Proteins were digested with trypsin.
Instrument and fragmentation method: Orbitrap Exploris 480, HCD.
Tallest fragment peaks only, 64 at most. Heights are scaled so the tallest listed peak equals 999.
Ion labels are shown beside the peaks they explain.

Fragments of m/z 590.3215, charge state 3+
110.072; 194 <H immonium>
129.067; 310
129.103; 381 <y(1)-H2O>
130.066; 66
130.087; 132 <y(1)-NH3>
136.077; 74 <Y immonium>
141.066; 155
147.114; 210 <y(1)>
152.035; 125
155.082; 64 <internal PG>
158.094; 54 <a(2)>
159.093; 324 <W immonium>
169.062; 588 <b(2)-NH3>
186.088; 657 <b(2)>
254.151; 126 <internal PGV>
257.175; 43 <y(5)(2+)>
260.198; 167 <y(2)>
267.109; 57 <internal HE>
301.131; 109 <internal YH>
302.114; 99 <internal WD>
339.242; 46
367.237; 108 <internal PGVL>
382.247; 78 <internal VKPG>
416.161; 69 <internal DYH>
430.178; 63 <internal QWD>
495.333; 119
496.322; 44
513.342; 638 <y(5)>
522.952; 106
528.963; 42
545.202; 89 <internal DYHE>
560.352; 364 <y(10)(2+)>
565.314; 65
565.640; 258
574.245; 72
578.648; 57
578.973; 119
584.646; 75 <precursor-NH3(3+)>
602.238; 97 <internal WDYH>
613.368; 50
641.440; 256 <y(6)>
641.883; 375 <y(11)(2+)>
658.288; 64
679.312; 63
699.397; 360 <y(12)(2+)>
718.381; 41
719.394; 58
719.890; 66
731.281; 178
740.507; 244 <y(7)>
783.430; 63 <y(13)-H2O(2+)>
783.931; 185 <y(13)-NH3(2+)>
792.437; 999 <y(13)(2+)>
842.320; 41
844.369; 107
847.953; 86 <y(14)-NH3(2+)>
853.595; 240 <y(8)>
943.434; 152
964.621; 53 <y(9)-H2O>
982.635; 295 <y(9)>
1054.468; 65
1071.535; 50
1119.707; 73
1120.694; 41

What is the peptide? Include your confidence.
1. GQWDYHEIVKPGVLK, probability 99%